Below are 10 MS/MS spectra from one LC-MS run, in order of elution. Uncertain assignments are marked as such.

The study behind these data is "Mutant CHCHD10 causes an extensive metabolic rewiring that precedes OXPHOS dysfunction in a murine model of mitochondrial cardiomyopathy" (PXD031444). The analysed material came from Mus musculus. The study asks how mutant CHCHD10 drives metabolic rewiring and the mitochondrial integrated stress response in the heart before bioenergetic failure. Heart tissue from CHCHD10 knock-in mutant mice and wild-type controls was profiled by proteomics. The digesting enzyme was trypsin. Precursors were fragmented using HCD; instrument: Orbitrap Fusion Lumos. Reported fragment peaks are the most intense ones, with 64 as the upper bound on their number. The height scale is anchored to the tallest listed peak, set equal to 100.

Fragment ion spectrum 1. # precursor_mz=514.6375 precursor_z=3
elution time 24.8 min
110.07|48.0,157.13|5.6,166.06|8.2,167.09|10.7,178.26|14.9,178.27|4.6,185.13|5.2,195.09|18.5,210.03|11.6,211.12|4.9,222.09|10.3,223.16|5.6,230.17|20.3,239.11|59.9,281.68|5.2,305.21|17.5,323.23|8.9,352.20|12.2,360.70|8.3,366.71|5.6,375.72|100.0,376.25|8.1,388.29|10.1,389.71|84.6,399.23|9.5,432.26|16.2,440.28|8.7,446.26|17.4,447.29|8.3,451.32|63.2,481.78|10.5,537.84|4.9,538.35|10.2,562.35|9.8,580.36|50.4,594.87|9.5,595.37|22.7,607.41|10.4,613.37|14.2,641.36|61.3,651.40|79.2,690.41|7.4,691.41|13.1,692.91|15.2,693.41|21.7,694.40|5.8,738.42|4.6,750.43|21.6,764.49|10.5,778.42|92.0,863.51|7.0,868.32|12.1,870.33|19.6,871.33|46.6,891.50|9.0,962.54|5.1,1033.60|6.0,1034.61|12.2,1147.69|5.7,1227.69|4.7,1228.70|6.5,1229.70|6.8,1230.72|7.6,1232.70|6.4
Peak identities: 451.32 = y1, 580.36 = y2, 651.40 = y3, 764.49 = y4, 399.23 = b3, 641.36 = b5, 778.42 = b6, 389.71 = b6++, 891.50 = b7, 446.26 = b7++, 962.54 = b8, 481.78 = b8++, 562.35 = y2-H2O, 281.68 = y2-H2O++, 613.37 = a5, 750.43 = a6, 863.51 = a7, 157.13 = internal LA-CO, 185.13 = internal LA, 110.07 = imm. H, 305.21 = intact tag
Match: LERLEHLAEK[TMTpro] (very high, 99%)
Mods: a TMTpro tag on K10; Calculated monoisotopic mass: 1540.8898 Da; Matched intensity: 50%; Bonds covered: 6 of 9; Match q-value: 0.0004; Taxon: Mus musculus; Measured neutral mass: 1540.891 Da

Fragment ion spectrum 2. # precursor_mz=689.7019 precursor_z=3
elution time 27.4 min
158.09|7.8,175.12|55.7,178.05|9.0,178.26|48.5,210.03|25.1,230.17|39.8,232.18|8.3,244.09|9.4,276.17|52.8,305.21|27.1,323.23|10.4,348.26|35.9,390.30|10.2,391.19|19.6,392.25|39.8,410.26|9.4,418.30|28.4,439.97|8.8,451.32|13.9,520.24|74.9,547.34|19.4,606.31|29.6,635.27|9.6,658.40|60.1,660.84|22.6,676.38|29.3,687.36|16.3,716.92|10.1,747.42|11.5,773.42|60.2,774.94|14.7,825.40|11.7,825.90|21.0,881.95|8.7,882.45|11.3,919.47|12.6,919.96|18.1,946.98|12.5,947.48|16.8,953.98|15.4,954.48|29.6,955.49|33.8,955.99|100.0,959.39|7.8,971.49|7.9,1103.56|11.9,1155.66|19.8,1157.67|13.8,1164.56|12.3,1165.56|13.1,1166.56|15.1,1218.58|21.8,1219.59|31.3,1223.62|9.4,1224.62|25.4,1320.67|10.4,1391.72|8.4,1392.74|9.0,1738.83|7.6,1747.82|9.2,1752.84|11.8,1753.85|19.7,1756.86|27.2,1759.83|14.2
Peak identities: 175.12 = y1, 391.19 = y3, 520.24 = y4, 635.27 = y5, 1320.67 = y9, 660.84 = y9++, 825.40 = y12++, 418.30 = b1, 547.34 = b2, 676.38 = b3, 747.42 = b4, 716.92 = b8++, 158.09 = y1-NH3, 687.36 = y10-H2O++, 390.30 = a1, 305.21 = intact tag, 825.90 = y12++ 13C
Match: [TMTpro]-LEEAE[Dehydrated]K[TMTpro]AADESER (high, 85%)
Mods: a TMTpro tag on the N-terminus, dehydration on E5 and a TMTpro tag on K6; Calculated monoisotopic mass: 2066.0777 Da; Matched intensity: 27%; Bonds covered: 8 of 12; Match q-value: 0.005; Measured neutral mass: 2066.084 Da

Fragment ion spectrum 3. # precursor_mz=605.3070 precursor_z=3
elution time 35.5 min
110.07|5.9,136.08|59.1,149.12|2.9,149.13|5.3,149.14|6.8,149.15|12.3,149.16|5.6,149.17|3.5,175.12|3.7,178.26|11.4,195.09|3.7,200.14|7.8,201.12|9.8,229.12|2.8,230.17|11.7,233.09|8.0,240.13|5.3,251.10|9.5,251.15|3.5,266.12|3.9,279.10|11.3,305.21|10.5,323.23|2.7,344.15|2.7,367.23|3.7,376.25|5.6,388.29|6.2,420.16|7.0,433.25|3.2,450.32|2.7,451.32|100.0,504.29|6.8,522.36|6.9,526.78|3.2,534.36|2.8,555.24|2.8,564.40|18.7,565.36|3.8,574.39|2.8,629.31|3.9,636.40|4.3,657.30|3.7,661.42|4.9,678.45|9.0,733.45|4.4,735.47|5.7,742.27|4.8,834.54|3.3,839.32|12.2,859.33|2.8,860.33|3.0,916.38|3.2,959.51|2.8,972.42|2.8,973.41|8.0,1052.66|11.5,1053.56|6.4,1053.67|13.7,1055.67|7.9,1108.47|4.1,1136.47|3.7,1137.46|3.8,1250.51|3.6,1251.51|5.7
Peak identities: 451.32 = y1, 564.40 = y2, 678.45 = y3, 279.10 = b2, 657.30 = b6, 916.38 = b9, 973.41 = b10, 1136.47 = b11, 1250.51 = b12, 661.42 = y3-NH3, 1053.56 = y7-NH3, 526.78 = y7-H2O++, 251.10 = a2, 629.31 = a6, 1108.47 = a11, 195.09 = internal GH, 201.12 = internal DI-CO, 229.12 = internal DI, 266.12 = internal AGH, 110.07 = imm. H, 136.08 = imm. Y, 305.21 = intact tag, 1137.46 = b11 13C
Match: YDIAGHSGDGYNIK[TMTpro] (very high, 99%)
Mods: a TMTpro tag on K14; Calculated monoisotopic mass: 1812.8967 Da; Matched intensity: 56%; Bonds covered: 7 of 13; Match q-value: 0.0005; Taxon: Mus musculus; Measured neutral mass: 1812.899 Da

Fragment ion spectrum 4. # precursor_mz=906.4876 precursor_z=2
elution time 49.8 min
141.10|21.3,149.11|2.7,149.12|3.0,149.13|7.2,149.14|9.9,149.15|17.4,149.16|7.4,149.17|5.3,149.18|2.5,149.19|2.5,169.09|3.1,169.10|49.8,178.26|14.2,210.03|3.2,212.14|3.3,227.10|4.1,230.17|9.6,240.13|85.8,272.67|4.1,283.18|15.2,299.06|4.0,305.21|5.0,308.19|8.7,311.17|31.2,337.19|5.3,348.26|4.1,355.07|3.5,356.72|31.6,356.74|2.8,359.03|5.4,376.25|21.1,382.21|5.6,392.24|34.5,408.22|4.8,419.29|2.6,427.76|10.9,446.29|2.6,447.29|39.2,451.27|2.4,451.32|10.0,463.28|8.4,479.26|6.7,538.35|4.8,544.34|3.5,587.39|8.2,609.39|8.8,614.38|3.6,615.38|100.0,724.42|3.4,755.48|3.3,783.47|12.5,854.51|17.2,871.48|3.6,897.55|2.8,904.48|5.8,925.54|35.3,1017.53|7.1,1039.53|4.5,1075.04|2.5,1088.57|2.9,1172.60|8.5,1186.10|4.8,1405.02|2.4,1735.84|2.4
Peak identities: 451.32 = y1, 538.35 = y2, 609.39 = y3, 724.42 = y4, 871.48 = y5, 376.25 = b1, 348.26 = a1, 305.21 = intact tag
Match: [TMTpro]-AHVAPC[Carbamidomethyl]FDASK[TMTpro] selected as M+1 (low, 55%)
Measured neutral mass: 1810.961 Da (M+1 peak)

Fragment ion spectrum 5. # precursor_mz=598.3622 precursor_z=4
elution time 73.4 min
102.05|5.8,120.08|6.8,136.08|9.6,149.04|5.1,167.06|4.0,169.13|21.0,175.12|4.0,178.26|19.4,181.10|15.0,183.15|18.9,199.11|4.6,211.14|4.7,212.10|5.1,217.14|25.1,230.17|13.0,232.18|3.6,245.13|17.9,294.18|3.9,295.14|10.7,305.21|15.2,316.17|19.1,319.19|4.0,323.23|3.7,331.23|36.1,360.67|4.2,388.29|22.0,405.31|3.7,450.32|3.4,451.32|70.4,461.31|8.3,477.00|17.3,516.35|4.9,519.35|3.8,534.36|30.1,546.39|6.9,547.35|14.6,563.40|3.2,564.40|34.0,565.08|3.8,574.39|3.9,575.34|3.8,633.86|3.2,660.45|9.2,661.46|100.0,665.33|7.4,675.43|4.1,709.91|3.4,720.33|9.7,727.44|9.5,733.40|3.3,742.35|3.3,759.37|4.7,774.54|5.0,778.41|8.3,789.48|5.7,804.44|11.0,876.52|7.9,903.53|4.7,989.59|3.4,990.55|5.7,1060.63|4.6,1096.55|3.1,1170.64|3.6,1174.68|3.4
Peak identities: 451.32 = y1, 564.40 = y2, 661.46 = y3, 331.23 = y3++, 774.54 = y4, 245.13 = b2, 316.17 = b3, 759.37 = b7, 709.91 = b10++, 546.39 = y2-H2O, 742.35 = b7-NH3, 217.14 = a2, 181.10 = internal PT-H2O, 183.15 = internal IP-CO, 199.11 = internal PT, 211.14 = internal IP, 212.10 = internal NP, 547.35 = internal K[TMTpro]N, 675.43 = internal EIK[TMTpro], 789.48 = internal NEIK[TMTpro], 102.05 = imm. E, 305.21 = intact tag
Match: LMALSNEIK[TMTpro]NPTIPLK[TMTpro] (very high, 99%)
Mods: a TMTpro tag on K9 and a TMTpro tag on K16; Calculated monoisotopic mass: 2389.4264 Da; Matched intensity: 57%; Bonds covered: 8 of 15; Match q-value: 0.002; Taxon: Mus musculus; Measured neutral mass: 2389.420 Da

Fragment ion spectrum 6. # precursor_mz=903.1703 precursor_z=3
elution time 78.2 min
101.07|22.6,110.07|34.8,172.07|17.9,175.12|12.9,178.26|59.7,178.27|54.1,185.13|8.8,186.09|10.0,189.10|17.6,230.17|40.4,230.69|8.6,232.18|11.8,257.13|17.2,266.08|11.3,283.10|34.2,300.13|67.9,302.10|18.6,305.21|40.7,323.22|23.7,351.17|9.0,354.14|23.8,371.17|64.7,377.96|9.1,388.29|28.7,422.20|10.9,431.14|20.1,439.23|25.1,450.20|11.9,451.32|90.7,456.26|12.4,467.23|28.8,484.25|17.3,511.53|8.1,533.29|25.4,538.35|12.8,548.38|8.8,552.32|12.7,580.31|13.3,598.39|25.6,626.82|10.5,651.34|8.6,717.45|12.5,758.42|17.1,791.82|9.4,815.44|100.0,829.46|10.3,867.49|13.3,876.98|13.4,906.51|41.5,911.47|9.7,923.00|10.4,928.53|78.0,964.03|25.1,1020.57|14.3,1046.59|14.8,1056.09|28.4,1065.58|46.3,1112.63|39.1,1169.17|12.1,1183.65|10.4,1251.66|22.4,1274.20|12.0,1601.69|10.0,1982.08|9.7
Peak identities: 451.32 = y1, 598.39 = y2, 758.42 = y3, 815.44 = y4, 928.53 = y5, 1065.58 = y6, 533.29 = y6++, 1251.66 = y7, 906.51 = y9++, 964.03 = y10++, 1020.57 = y11++, 1056.09 = y12++, 1112.63 = y13++, 1169.17 = y14++, 172.07 = b2, 300.13 = b3, 371.17 = b4, 484.25 = b5, 283.10 = b3-NH3, 354.14 = b4-NH3, 467.23 = b5-NH3, 580.31 = b6-NH3, 651.34 = b7-NH3, 456.26 = a5, 185.13 = internal AL, 186.09 = internal GQ, 257.13 = internal GQA, 101.07 = imm. Q, 110.07 = imm. H, 305.21 = intact tag
Match: NGQALLALDK[TMTpro]QWHLGC[Carbamidomethyl]FK[TMTpro] (very high, 99%)
Mods: a TMTpro tag on K10, carbamidomethylation on C16 and a TMTpro tag on K18; Calculated monoisotopic mass: 2706.4925 Da; Matched intensity: 64%; Bonds covered: 15 of 17; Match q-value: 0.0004; Measured neutral mass: 2706.489 Da

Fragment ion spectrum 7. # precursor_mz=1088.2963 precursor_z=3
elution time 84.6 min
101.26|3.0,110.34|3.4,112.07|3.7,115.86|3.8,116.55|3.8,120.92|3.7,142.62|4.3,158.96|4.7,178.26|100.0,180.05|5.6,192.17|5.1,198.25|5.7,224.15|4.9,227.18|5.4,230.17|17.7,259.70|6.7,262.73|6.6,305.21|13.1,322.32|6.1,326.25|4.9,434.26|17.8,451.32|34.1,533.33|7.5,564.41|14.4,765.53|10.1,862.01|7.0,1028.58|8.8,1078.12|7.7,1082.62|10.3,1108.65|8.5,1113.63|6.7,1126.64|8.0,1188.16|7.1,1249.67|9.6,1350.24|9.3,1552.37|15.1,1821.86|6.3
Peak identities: 451.32 = y1, 564.41 = y2, 1108.65 = y8, 434.26 = b1, 533.33 = b2, 862.01 = b14++, 1249.67 = b23++, 1126.64 = b8-NH3, 305.21 = intact tag
Match: [TMTpro]-EVANAVVRPLGQALGTSSVAGSESLLK[TMTpro] selected as M+1 (low, 60%); or [TMTpro]-EVAN[Deamidated]AVVRPLGQALGTSSVAGSESLLK[TMTpro] (very low, 15%); or [TMTpro]-EVANAVVRPLGQ[Deamidated]ALGTSSVAGSESLLK[TMTpro] (very low, 5%)
Measured neutral mass: 3261.867 Da (M+1 peak)

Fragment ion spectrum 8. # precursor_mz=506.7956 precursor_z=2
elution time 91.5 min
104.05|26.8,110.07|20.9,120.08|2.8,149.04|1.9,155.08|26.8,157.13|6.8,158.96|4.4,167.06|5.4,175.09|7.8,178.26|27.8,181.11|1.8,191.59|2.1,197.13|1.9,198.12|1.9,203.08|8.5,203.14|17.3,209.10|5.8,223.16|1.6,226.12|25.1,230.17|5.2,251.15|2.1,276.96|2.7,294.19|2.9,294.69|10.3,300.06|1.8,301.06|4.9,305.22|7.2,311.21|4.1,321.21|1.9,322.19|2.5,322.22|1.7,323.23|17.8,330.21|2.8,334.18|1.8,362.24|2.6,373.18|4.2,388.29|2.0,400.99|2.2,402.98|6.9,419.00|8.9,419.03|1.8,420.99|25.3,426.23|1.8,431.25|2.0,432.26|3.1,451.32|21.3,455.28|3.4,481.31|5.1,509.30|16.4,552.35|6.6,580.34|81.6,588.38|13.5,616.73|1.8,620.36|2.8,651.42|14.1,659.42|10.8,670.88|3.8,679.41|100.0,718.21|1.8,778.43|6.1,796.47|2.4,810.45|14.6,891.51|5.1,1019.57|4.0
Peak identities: 203.14 = y2, 334.18 = y3, 362.24 = b1, 509.30 = b2, 580.34 = b3, 679.41 = b4, 810.45 = b5, 481.31 = a2, 552.35 = a3, 651.42 = a4, 175.09 = internal MA-CO, 203.08 = internal MA, 104.05 = imm. M, 120.08 = imm. F, 305.22 = intact tag
Match: [TMTpro]-GFAVMAL (high, 85%)
Mods: a TMTpro tag on the N-terminus; Calculated monoisotopic mass: 1011.5748 Da; Matched intensity: 49%; Bonds covered: 5 of 6; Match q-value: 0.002; Measured neutral mass: 1011.577 Da

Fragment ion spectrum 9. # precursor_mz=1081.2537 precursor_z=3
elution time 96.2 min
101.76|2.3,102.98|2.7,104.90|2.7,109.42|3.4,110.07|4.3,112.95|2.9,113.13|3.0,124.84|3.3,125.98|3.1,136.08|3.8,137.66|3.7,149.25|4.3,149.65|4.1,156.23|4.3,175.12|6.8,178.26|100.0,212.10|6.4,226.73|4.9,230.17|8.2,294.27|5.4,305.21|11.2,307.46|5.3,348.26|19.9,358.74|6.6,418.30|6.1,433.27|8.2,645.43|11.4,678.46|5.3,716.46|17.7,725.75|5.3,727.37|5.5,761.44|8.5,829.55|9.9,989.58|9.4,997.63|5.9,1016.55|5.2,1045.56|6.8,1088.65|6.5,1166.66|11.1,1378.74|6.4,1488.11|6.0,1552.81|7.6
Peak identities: 175.12 = y1, 678.46 = y3, 1166.66 = y7, 1378.74 = y9, 1552.81 = y11, 433.27 = b1, 645.43 = b3, 716.46 = b4, 829.55 = b5, 989.58 = b6, 1088.65 = b7, 136.08 = imm. Y, 305.21 = intact tag
Match: [TMTpro]-QVLALC[Carbamidomethyl]VYPN[Deamidated]LLSSPDFPEDAK[TMTpro]R (moderate, 80%); or [TMTpro]-QVLALC[Carbamidomethyl]VYPNLLSSPDFPEDAK[TMTpro]R selected as M+1 (very low, 10%)
Deamidation and a 13C precursor both add about 1 Da.
Taxon: Mus musculus; Measured neutral mass: 3240.739 Da

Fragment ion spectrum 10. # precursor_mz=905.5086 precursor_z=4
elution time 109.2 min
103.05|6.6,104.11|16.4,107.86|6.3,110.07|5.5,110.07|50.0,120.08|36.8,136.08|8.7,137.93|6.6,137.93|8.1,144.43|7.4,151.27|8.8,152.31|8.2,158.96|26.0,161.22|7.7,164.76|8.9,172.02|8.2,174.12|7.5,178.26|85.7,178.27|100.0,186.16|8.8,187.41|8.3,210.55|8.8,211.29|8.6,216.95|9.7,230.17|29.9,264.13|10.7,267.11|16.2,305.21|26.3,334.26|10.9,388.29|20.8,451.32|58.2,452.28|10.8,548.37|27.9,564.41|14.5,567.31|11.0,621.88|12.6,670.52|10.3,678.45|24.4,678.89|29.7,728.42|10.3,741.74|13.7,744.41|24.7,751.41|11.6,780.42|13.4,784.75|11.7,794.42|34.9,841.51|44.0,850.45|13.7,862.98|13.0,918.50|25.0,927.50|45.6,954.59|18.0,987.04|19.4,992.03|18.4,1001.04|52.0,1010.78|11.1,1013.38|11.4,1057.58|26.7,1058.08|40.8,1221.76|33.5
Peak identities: 451.32 = y1, 564.41 = y2, 678.45 = y3, 841.51 = y4, 954.59 = y5, 1221.76 = y8, 452.28 = b1, 567.31 = b2, 678.89 = b6++, 744.41 = b7++, 1057.58 = y16-NH3++, 110.07 = imm. H, 120.08 = imm. F, 136.08 = imm. Y, 305.21 = intact tag, 1058.08 = y16-NH3++ 13C
Match: [TMTpro]-FDK[TMTpro]IEDMAMLTHLNEPAVLYNLK[TMTpro] selected as M+1 (high, 85%)
Mods: a TMTpro tag on the N-terminus, a TMTpro tag on K3 and a TMTpro tag on K23; Calculated monoisotopic mass: 3616.9819 Da; Matched intensity: 36%; Bonds covered: 10 of 22; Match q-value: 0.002; Taxon: Mus musculus; Measured neutral mass: 3618.005 Da (M+1 peak)